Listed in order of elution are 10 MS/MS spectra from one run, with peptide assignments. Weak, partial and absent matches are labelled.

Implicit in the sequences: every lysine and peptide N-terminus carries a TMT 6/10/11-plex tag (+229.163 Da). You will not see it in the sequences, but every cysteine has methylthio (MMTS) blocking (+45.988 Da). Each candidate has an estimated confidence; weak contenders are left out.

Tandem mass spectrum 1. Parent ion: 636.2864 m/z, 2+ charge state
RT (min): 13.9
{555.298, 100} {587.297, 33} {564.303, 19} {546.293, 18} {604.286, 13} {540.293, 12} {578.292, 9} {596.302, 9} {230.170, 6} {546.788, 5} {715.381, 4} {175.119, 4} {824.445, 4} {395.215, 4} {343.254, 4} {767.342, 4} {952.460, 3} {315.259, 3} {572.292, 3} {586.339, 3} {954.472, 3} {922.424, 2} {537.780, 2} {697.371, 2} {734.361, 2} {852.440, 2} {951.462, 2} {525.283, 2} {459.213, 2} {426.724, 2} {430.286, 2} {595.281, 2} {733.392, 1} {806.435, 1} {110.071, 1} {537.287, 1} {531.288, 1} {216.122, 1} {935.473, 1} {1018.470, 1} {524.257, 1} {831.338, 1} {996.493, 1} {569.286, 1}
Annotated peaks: 175.119 y1 +R; 459.213 y3 +HM(+15.99); 343.254 b1 +I; 430.286 b2 +S; 395.215 y3-64; 524.257 y4-64; 831.338 y7-98; 586.339 b4-98; 715.381 b5-98; 852.440 b6-98; 426.724 b6-98^2+; 315.259 a1; 587.297 parent-98^2+; 604.286 parent-64^2+; 110.071 imm(H); 230.170 whole tag
Candidate: ISSS(+79.97)EHM(+15.99)R 50% or ISS(+79.97)SEHM(+15.99)R 45%
The site of the modification is ambiguous.

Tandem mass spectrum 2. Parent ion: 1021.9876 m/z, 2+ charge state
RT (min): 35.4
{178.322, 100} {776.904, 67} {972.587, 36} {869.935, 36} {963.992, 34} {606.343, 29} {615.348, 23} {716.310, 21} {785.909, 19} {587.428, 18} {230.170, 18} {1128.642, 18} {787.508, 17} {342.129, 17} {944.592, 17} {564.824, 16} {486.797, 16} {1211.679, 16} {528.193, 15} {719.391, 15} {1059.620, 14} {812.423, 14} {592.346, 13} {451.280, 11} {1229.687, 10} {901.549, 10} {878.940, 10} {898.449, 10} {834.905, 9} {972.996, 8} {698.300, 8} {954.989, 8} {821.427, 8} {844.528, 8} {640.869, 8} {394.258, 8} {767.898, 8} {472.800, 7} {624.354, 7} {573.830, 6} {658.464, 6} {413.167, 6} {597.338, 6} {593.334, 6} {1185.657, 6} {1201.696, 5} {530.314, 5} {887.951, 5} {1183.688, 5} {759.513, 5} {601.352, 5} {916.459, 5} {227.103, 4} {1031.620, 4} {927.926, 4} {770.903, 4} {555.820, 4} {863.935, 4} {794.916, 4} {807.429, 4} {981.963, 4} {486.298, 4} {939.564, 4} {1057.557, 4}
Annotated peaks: 716.310 y7; 587.428 b1 +K; 658.464 b2 +A; 787.508 b3 +E; 844.528 b4 +G; 901.549 b5 +G; 972.587 b6 +A; 1059.620 b7 +S; 573.830 b8^2+ +S; 834.905 b12^2+; 927.926 b14^2+ +AD; 698.300 y7-18; 1128.642 b8-18; 564.824 b8-18^2+; 1229.687 b9-98; 615.348 b9-98^2+; 785.909 b12-98^2+; 821.427 b13-98^2+; 878.940 b14-98^2+; 759.513 a3; 944.592 a6; 1031.620 a7; 972.996 parent-98^2+; 342.129 internal PED; 413.167 internal PEDA; 528.193 internal PEDAD; 230.170 whole tag
Candidate: KAEGGASST(+79.97)PEDADGI 50% or KAEGGASS(+79.97)TPEDADGI 45%
The site of the modification is ambiguous.

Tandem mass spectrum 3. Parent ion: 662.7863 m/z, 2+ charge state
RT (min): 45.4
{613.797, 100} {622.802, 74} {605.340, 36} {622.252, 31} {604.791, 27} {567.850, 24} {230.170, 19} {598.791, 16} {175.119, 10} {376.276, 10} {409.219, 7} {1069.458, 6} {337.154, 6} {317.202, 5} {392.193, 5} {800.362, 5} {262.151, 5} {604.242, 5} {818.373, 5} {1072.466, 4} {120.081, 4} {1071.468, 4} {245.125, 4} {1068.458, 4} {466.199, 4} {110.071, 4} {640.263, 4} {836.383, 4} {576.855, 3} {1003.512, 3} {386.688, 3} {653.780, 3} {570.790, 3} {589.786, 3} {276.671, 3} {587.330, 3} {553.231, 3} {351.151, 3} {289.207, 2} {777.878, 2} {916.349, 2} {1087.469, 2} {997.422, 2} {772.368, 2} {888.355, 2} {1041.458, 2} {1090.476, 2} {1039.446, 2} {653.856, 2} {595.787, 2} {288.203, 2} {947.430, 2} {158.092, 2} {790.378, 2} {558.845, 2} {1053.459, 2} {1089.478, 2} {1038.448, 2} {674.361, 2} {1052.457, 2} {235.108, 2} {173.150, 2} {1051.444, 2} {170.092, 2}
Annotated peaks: 175.119 y1 +R; 262.151 y2 +S; 409.219 y3 +F; 605.340 y5 +PV; 317.202 b1 +S; 466.199 b2 +C; 553.231 b3 +S; 916.349 b6 +S(+79.97)PV; 158.092 y1-17; 245.125 y2-17; 392.193 y3-17; 587.330 y5-18; 674.361 y6-98; 622.252 b4-98; 818.373 b6-98; 289.207 a1; 888.355 a6; 613.797 parent-98^2+; 653.780 parent-18^2+; 235.108 internal FS; 120.081 imm(F); 230.170 whole tag
Candidate: SCSS(+79.97)PVFSR 99%
Mods: phosphorylation on S4
Chemical formula: C49[13C]4H87N13[15N]O19PS2
Precursor error: +1.9 ppm
Intensity explained: 50%

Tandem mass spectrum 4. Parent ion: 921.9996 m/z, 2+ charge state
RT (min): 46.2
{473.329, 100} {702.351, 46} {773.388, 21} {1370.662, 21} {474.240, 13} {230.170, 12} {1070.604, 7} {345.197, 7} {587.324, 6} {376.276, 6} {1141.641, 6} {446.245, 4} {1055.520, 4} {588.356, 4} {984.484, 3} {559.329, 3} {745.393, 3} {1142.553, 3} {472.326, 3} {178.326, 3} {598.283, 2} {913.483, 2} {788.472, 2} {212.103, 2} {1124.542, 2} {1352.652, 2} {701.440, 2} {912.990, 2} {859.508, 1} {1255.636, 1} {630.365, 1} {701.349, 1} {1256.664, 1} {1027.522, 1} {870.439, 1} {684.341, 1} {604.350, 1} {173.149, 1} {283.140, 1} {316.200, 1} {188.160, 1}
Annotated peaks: 376.276 y1 +K; 473.329 y2 +P; 588.356 y3 +D; 701.440 y4 +L; 788.472 y5 +S; 859.508 y6 +A; 1070.604 y8 +PN; 1141.641 y9 +A; 1256.664 y10 +D; 345.197 b1 +D; 474.240 b2 +E; 587.324 b3 +I; 702.351 b4 +D; 773.388 b5 +A; 870.439 b6 +P; 984.484 b7 +N; 1055.520 b8 +A; 1142.553 b9 +S; 1255.636 b10 +L; 1370.662 b11 +D; 684.341 b4-18; 1124.542 b9-18; 1352.652 b11-18; 446.245 a2; 559.329 a3; 745.393 a5; 1027.522 a8; 912.990 parent-18^2+; 913.483 parent-17^2+; 212.103 internal PN; 283.140 internal APN; 598.283 internal PNASLD; 230.170 whole tag
Candidate: DEIDAPNASLDPK 99%
Mods: only the fixed ones
Chemical formula: C74[13C]8H133N17[15N]2O28
Precursor error: +3.8 ppm
Intensity explained: 96%

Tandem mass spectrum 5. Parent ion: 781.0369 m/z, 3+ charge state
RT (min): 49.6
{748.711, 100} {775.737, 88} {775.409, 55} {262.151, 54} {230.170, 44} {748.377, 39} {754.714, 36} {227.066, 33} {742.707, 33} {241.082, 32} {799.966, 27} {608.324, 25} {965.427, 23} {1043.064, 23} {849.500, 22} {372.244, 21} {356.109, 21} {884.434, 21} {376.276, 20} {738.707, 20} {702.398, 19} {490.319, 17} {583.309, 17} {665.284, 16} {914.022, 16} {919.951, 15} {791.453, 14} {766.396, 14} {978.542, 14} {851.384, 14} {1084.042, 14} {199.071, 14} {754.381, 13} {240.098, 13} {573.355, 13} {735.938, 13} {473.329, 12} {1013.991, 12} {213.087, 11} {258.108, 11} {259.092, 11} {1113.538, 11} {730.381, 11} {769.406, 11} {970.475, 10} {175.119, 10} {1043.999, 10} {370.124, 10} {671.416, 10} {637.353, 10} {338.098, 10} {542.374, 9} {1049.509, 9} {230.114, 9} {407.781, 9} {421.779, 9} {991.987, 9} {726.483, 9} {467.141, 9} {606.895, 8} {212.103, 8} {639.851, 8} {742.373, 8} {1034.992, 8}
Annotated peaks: 175.119 y1 +R; 262.151 y2 +S; 665.284 y6; 851.384 y8 +SV; 965.427 y9 +N; 372.244 b3-98^2+; 421.779 b4-98^2+; 583.309 b7-98^2+; 639.851 b8-98^2+; 748.377 parent-98^3+; 230.170 whole tag; 748.711 parent-98^3+ M+1
Candidate: KSS(+79.97)VCSSLNSVNSSDSR 75% or KS(+79.97)SVCSSLNSVNSSDSR 25%
The site of the modification is ambiguous.

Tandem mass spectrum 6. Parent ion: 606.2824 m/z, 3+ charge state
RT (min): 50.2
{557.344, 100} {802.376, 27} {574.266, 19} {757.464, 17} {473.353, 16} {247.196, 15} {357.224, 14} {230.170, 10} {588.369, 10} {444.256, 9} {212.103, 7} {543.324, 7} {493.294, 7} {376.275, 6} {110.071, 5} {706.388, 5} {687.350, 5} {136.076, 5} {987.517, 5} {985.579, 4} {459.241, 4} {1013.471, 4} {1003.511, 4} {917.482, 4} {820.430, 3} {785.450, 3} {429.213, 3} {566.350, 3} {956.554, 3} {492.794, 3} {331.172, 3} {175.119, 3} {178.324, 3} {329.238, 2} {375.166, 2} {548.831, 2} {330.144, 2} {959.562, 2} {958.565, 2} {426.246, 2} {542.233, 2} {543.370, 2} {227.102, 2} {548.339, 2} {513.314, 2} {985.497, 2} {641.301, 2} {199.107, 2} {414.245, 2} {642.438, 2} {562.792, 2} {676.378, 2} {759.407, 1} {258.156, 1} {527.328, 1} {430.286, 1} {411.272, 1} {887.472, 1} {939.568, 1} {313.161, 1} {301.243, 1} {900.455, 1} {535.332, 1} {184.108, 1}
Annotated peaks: 175.119 y1 +R; 542.233 y4 +LSS(+79.97); 641.301 y5 +V; 459.241 b3 +GGD; 574.266 b4 +D; 687.350 b5 +L; 802.376 b6 +D; 1013.471 b8 +PN; 331.172 y3-98; 444.256 y4-98; 543.324 y5-98; 706.388 y6-98; 820.430 y7-98; 917.482 y8-98; 375.166 internal PNY; 136.076 imm(Y); 230.170 whole tag
Candidate: GGDDLDPNYVLSS(+79.97)R 50% or GGDDLDPNYVLS(+79.97)SR 45%
The site of the modification is ambiguous.

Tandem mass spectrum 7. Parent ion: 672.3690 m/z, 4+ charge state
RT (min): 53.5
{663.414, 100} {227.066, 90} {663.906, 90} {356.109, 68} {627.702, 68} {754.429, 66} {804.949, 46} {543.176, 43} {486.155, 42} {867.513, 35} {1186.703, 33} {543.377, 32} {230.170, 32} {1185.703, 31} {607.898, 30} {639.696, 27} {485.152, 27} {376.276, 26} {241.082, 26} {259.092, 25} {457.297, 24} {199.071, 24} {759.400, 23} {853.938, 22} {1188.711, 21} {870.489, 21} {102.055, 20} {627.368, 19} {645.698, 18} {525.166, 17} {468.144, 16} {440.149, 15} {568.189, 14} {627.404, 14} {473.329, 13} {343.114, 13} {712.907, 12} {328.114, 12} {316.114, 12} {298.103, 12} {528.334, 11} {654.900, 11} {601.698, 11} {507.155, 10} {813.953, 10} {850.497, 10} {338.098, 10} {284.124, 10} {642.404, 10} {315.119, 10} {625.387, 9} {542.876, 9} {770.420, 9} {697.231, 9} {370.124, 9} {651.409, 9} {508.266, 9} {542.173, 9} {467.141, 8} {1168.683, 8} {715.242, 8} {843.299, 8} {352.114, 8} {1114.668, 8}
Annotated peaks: 759.400 y7; 508.266 y11^3+; 853.938 y13^2+ +PS; 457.297 b2 +QV; 625.387 b4 +PA; 754.429 b5 +E; 867.513 b6 +I; 712.907 y11-98^2+; 804.949 y13-98^2+; 102.055 imm(E); 230.170 whole tag
Candidate: QVPAEILPSPQKT(+79.97)PEVTASR 75% or QVPAEILPS(+79.97)PQKTPEVTASR 10%
The site of the modification is ambiguous.

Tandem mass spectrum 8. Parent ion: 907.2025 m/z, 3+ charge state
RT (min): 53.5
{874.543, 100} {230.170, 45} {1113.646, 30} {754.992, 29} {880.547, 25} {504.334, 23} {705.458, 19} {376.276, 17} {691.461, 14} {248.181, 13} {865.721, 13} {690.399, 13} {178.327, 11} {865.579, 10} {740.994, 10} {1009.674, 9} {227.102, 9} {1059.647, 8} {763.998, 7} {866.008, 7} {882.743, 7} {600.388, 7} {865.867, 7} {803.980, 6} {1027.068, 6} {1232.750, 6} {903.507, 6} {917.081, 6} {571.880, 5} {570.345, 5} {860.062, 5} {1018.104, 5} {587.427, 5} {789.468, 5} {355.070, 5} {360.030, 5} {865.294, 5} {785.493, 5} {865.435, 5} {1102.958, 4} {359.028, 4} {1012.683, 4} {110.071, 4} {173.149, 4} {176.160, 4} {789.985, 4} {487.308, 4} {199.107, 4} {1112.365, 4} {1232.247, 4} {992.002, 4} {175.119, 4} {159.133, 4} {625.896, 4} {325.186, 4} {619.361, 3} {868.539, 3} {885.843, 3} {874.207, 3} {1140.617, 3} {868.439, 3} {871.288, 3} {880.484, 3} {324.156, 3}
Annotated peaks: 376.276 y1 +K; 504.334 y2 +Q; 619.361 y3 +D; 690.399 y4 +A; 789.468 y5 +V; 903.507 y6 +N; 1113.646 y8 +PL; 587.427 b1 +K; 803.980 b8^2+; 487.308 y2-17; 1018.104 y15-98^2+; 785.493 b3-98; 571.880 b4-98^2+; 600.388 b5-98^2+; 705.458 b7-98^2+; 754.992 b8-98^2+; 860.062 b10-98^2+; 917.081 b11-98^2+; 1059.647 b14-98^2+; 874.543 parent-98^3+; 325.186 internal PLN; 230.170 whole tag
Candidate: KES(+79.97)KGPIVPLNVADQK 99%
Mods: phosphorylation on S3
Chemical formula: C108[13C]16H212N25[15N]4O35P
Precursor error: +0.0 ppm
Intensity explained: 57%

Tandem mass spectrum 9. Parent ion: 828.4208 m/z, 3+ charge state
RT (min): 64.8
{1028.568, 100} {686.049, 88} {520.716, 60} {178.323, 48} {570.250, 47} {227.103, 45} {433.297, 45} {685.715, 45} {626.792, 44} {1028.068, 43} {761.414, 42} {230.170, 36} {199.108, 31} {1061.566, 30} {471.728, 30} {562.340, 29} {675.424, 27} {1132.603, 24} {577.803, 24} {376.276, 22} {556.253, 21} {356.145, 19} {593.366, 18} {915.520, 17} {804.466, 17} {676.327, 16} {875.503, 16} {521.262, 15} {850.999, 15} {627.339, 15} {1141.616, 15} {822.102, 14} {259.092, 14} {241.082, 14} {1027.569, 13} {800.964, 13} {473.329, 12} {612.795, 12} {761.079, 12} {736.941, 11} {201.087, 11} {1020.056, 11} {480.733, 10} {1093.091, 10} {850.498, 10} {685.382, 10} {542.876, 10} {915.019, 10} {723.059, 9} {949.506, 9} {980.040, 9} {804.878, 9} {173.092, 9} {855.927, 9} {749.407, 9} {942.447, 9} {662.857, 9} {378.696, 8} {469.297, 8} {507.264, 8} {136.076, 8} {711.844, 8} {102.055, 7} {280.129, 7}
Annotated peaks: 376.276 y1 +K; 433.297 y2 +G; 562.340 y3 +E; 675.424 y4 +L; 804.466 y5 +E; 875.503 y6 +A; 1061.566 y8 +GE; 1132.603 y9 +A; 520.716 b7^2+; 570.250 b8^2+ +V; 626.792 b9^2+ +L; 676.327 b10^2+ +V; 711.844 b11^2+ +A; 804.878 b13^2+ +GE; 627.339 b4-98; 378.696 b5-98^2+; 942.447 b7-98; 471.728 b7-98^2+; 521.262 b8-98^2+; 577.803 b9-98^2+; 662.857 b11-98^2+; 855.927 b15-98^2+; 102.055 imm(E); 230.170 whole tag
Candidate: GRDS(+79.97)EADVLVAGEAELEGK 99%
Mods: phosphorylation on S4
Chemical formula: C96[13C]8H174N25[15N]2O40P
Precursor error: +1.9 ppm
Intensity explained: 40%

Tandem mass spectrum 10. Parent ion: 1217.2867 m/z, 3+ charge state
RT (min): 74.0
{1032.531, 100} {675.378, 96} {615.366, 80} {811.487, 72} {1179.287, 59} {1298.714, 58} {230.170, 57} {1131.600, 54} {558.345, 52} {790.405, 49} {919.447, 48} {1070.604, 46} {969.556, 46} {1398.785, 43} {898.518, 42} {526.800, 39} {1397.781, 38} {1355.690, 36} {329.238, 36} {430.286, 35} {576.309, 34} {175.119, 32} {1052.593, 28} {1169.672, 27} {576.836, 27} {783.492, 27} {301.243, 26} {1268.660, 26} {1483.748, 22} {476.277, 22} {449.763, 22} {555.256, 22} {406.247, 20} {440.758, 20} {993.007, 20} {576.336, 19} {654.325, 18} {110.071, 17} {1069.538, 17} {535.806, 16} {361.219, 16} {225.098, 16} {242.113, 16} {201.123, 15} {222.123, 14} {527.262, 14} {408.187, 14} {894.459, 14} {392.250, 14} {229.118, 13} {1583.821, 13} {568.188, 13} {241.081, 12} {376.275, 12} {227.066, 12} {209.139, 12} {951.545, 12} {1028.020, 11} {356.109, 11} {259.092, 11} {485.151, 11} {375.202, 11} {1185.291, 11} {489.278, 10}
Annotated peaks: 175.119 y1 +R; 361.219 y3 +SV; 489.278 y4 +Q; 576.309 y5 +S; 675.378 y6 +V; 790.405 y7 +D; 919.447 y8 +E; 1032.531 y9 +L; 1131.600 y10 +V; 1268.660 y11 +H; 1355.690 y12 +S; 1483.748 y13 +Q; 993.007 y18^2+; 329.238 b1 +V; 430.286 b2 +T; 558.345 b3 +Q; 615.366 b4 +G; 811.487 b6 +PV; 898.518 b7 +S; 969.556 b8 +A; 1070.604 b9 +T; 1169.672 b10 +V; 1298.714 b11 +E; 1397.781 b12 +V; 951.545 b8-18; 1052.593 b9-18; 301.243 a1; 783.492 a6; 201.123 internal TV; 225.098 internal SH; 229.118 internal VE; 375.202 internal FVQ; 110.071 imm(H); 230.170 whole tag; 1398.785 b12 M+1
Candidate: VTQGPVSATVEVTS(+79.97)PTGFVQSHVLEDVSQSVR 90% or VTQGPVSATVEVT(+79.97)SPTGFVQSHVLEDVSQSVR 5%
The site of the modification is ambiguous.
Mods: phosphorylation on S14
Chemical formula: C152[13C]4H255N41[15N]O56P
Precursor error: +3.9 ppm
Intensity explained: 72%

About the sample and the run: The sample was prepared from Mus musculus. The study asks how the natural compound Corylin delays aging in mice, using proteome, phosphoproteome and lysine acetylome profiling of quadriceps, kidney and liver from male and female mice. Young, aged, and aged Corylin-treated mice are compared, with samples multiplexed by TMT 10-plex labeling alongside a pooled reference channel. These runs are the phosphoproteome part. Recorded for this sample: strain: C57BL/6J; material: quadriceps muscle; extract: TiO2 phosphopeptide enrichment (acetyl-lysine flow-through); sex: male; mixed groups: young, aged, aged + Corylin, pooled reference. Proteolysis was carried out with trypsin. The experiment used Orbitrap Fusion Lumos as its mass spectrometer.